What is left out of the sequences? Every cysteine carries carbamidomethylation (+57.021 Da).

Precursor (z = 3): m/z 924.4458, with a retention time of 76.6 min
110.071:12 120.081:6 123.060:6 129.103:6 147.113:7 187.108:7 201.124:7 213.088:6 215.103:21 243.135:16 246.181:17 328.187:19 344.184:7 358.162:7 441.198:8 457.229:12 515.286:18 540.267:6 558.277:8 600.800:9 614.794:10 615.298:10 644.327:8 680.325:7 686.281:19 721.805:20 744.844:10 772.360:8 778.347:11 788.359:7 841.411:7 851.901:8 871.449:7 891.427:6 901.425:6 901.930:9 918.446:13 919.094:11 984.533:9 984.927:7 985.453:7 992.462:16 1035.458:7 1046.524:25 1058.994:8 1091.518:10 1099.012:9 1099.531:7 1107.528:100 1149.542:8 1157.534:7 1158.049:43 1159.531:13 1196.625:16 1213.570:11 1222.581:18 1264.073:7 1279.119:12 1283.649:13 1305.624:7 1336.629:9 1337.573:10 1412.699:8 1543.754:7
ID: VDLETPSLDVHMESPDINIEGPDVK with a sodium ion in place of a proton (+21.982 Da) (unlocalised)
Confidence: 90%
Precursor neutral mass: 2770.316 Da
Marked peaks:
1107.53	y20^2+
1158.05	y21^2+
215.10	b2
328.19	b3
515.29	y5
1222.58	y22^2+
246.18	y2
1196.63	y11
243.14	internal LE
992.46	b9
918.45	precursor-18^3+
1283.65	y12
457.23	b4
1279.12	y23^2+
110.07	imm H
1213.57	y22-18^2+
615.30	b11^2+ iso1
744.84	b13^2+
614.79	b11^2+
1091.52	b10
1099.01	y20-17^2+
1336.63	y24^2+
984.53	y9
644.33	y6
772.36	y14^2+
1058.99	y19^2+
1412.70	y13
558.28	b5
1149.54	y21-17^2+
788.36	b14^2+
187.11	a2
358.16	internal DLE
871.45	y8
147.11	y1
1543.75	y14
201.12	internal SL
344.18	y3-17
1157.53	b21^2+
680.33	b12^2+
129.10	y1-18
213.09	internal PD
540.27	b5-18

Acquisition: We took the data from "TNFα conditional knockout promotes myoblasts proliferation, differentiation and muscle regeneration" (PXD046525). The sample was sourced from Mus musculus. Sample conditions: material: primary myoblasts; genotype: floxed control (Tnf flox); time: 2 days differentiation; extract: nuclear protein fraction. The protease used was trypsin. Acquisition details: instrument Orbitrap Exploris 480, fragmentation HCD.